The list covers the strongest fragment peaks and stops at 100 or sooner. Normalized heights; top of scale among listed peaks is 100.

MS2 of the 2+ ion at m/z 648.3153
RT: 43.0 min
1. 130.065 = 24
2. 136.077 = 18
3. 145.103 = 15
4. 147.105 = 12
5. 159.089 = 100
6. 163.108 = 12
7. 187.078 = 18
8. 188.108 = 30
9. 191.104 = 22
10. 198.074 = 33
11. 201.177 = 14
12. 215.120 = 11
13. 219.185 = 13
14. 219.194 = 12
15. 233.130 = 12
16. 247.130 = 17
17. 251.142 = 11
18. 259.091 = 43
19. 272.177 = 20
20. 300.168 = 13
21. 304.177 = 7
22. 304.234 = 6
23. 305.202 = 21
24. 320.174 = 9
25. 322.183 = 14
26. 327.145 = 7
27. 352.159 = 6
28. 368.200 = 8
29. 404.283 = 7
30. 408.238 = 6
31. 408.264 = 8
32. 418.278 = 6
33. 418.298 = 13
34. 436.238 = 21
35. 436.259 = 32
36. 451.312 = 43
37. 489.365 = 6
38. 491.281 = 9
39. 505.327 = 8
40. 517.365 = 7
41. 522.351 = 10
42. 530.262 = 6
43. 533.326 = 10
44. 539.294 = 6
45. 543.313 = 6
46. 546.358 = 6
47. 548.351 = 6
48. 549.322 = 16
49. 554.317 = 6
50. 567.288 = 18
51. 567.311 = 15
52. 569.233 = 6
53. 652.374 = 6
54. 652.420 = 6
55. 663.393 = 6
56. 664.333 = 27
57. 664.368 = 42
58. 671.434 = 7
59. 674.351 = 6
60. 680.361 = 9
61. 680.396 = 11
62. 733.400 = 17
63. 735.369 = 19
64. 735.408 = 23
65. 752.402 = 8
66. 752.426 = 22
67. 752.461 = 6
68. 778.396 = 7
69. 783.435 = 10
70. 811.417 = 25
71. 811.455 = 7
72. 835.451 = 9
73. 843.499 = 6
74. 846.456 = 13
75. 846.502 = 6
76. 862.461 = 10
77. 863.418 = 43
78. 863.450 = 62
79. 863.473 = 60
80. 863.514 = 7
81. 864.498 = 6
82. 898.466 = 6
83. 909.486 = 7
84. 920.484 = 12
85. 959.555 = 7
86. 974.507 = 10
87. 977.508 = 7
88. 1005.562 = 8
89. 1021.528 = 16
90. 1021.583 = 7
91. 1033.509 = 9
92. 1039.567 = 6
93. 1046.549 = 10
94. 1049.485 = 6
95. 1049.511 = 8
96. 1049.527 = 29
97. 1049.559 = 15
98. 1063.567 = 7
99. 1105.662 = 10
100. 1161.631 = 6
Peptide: (itraq8)-MLDAQWID
Certainty: high
Mods: an iTRAQ 8-plex tag on the N-terminus
Monoisotopic mass: 1294.6534 Da
Precursor mass error: -28.8 ppm
Intensity explained: 23%
Bond coverage: 6 of 7
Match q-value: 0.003
Precursor neutral mass: 1294.616 Da
Fragment matches: [(247.130, "y2"), (436.259, "b1"), (549.322, "b2"), (664.368, "b3"), (735.408, "b4"), (863.450, "b5"), (1049.527, "b6"), (846.456, "b5-17"), (408.264, "a1"), (159.089, "imm. W")]

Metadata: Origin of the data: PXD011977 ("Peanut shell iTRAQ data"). The sample was taken from Arachis hypogaea. Sample details: run type: fraction series; material: shell; extract: high-pH reversed-phase peptide fraction; itraq channels: mixed treatment conditions. The sample was digested using trypsin. Measured on TripleTOF 5600.